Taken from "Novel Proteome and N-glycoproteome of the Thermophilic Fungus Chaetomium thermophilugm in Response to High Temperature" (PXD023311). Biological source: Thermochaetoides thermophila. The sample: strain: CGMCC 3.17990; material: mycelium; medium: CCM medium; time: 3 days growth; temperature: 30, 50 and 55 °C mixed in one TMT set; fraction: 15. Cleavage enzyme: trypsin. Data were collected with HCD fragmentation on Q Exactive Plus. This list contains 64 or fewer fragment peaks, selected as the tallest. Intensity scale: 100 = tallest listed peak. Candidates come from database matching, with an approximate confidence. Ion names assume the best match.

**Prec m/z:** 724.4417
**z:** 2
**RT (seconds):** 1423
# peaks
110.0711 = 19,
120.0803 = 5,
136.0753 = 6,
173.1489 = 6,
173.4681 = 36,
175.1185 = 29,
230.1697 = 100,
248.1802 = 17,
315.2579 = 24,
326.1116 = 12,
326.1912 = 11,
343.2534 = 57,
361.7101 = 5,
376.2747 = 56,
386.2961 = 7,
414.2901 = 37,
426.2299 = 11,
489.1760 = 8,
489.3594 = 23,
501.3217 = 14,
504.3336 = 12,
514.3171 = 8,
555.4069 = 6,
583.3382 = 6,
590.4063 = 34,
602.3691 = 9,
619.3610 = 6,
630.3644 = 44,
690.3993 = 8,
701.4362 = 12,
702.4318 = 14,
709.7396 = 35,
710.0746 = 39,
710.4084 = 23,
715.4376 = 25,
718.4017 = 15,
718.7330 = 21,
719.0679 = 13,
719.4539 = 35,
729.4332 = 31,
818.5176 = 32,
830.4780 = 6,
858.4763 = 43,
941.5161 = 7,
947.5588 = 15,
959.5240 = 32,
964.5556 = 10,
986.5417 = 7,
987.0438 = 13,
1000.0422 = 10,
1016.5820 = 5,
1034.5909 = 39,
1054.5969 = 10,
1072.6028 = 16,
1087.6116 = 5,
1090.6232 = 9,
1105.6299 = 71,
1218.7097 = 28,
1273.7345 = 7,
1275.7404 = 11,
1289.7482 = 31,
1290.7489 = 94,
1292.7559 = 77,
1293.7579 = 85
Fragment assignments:
* 376.2747 = y1 +K(+229.16)
* 489.3594 = y2 +L
* 590.4063 = y3 +T
* 719.4539 = y4 +E
* 818.5176 = y5 +V
* 947.5588 = y6 +E
* 1034.5909 = y7 +S
* 1105.6299 = y8 +A
* 343.2534 = b1 +(+229.16)-L
* 414.2901 = b2 +A
* 501.3217 = b3 +S
* 630.3644 = b4 +E
* 729.4332 = b5 +V
* 858.4763 = b6 +E
* 959.5240 = b7 +T
* 1072.6028 = b8 +L
* 701.4362 = y4-18
* 1016.5820 = y7-18
* 1087.6116 = y8-18
* 941.5161 = b7-18
* 1054.5969 = b8-18
* 315.2579 = a1
* 386.2961 = a2
* 602.3691 = a4
* 830.4780 = a6
* 715.4376 = precursor-18^2
* 230.1697 = intact tag
Top hit: (+229.16)-LASEVETLK(+229.16)
Probability: 0.99
Molecular formula: C59[13C]8H116N12[15N]2O20; Calculated mass: 1446.8699 Da; Matched intensity: 51%; Backbone bonds with an ion: 8 of 8; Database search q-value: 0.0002; Organism: Chaetomium thermophilum; Order not fixed by the main ion series: none